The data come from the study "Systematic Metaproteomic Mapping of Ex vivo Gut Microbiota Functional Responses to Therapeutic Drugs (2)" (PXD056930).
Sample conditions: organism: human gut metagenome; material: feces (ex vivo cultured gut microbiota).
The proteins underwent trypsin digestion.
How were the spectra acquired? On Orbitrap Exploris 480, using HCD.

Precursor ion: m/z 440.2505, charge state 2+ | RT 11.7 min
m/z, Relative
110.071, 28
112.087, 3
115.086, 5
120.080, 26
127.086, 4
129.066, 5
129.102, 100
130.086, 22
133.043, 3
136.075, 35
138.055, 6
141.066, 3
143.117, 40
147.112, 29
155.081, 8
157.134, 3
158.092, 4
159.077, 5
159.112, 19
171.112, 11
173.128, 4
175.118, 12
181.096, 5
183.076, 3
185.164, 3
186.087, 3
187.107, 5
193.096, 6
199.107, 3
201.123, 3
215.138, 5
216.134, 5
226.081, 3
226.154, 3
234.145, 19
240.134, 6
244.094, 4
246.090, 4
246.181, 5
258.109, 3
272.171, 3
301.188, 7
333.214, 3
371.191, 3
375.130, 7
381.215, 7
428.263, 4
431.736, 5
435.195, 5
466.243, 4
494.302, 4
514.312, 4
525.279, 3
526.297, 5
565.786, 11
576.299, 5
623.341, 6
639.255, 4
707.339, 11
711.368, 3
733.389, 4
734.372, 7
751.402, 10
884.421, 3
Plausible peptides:
1. KAADLFSK: high, 95%
Chemical formula: C40H66N10O12 | Theoretical neutral mass: 878.4862 Da | Precursor mass error: +0.3 ppm | Explained intensity: 41% | Order not fixed by the main ion series: A2-D4
What each peak is: 120.080 Imm-F; 129.102 y1-H2O; 130.086 y1-NH3; 147.112 y1; 216.134 y2-H2O; 234.145 y2; 258.109 internal-AAD; 371.191 internal-AADL; 381.215 y3; 431.736 precursor-NH3 2+; 494.302 y4; 733.389 b7; 734.372 y7-NH3; 751.402 y7